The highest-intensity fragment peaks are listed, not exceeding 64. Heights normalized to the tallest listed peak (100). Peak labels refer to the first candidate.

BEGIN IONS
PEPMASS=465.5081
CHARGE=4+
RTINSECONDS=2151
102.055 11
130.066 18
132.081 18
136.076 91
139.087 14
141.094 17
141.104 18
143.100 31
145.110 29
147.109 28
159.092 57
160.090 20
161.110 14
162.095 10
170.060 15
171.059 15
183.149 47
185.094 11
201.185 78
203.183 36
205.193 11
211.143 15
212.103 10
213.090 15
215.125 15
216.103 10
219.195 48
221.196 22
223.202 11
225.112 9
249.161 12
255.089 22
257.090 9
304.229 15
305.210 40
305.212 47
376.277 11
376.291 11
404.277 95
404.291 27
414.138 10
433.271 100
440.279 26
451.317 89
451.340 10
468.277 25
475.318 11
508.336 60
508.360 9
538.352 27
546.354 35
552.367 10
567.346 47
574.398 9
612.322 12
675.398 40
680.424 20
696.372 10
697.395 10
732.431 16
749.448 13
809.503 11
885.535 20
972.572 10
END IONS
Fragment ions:
| m/z | ion |
|---|---|
| 451.32 | y1 +K(+304.21) |
| 538.35 | y2 +S |
| 749.45 | y4 +PN |
| 404.28 | b1 +(+304.21)-V |
| 567.35 | b2 +Y |
| 680.42 | b3 +L |
| 732.43 | y4-NH3 |
| 376.29 | a1 |
| 102.06 | immonium E |
| 136.08 | immonium Y |
| 159.09 | immonium W |
| 305.21 | whole tag |
Best match: (+304.21)-VYLWEDPNSK(+304.21) - near certain
Modified residues: an iTRAQ 8-plex tag on the N-terminus and an iTRAQ 8-plex tag on K10
Calculated monoisotopic mass: 1858.0086 Da
Precursor error: -2.9 ppm
Share of listed intensity explained: 32%
Backbone bonds with an ion: 6 of 9
Stretches of unproven order: W4-D6, P7-N8
Probably mixed in: (+304.21)-QLEPIYTSLGK(+304.21), charge 4, m/z 465.03; its peaks: y2 508.34, b2 546.35, b3 675.40, y5 809.50, b5 885.54, y6 972.57

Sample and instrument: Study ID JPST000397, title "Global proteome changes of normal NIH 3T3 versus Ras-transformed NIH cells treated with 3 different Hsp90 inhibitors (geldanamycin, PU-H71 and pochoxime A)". Taxon: Mus musculus. Cell pellets after 24 h inhibitor or DMSO treatment; tryptic digestion, iTRAQ 8-plex labelling, peptide fractionation, LC-MS/MS on TripleTOF 5600, quantification with ProteinPilot. Experimental condition: material: cultured fibroblast cells; time: 24 h treatment; medium: DMEM with 10% fetal bovine serum; mixed in run: normal NIH-3T3 and Ras-transformed NIH-3T3 cells treated with vehicle (DMSO), geldanamycin, PU-H71 or pochoxime A. Peptides were produced with trypsin as the protease. Instrument = TripleTOF 5600.